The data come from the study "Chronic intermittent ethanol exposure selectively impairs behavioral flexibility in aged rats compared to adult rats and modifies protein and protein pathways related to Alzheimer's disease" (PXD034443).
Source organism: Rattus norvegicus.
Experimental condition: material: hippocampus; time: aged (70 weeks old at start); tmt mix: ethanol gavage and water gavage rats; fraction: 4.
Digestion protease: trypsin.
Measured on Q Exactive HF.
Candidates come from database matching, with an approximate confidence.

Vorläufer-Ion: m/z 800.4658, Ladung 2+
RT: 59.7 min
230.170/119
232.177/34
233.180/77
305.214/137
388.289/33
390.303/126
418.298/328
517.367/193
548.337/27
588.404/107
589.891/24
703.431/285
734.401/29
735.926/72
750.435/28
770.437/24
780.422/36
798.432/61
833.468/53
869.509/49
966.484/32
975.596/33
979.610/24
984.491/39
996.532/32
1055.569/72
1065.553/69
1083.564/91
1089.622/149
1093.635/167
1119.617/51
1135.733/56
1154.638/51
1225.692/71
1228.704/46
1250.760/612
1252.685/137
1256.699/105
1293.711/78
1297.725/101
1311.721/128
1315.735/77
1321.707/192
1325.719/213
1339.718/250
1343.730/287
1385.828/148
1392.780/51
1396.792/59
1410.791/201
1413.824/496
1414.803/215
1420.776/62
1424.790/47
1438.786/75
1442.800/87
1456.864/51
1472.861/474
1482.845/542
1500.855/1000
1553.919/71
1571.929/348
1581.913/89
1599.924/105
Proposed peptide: [+304.2071]-LVDEWTTK[+304.2071]
Estimated probability: 80%
Also possible: none found
Identified fragments: {"1083.564": "y6", "418.298": "b1 +[+304.2071]-L", "517.367": "b2 +V", "1065.553": "y6-H2O", "390.303": "a1", "1599.924": "prec", "305.214": "whole tag"}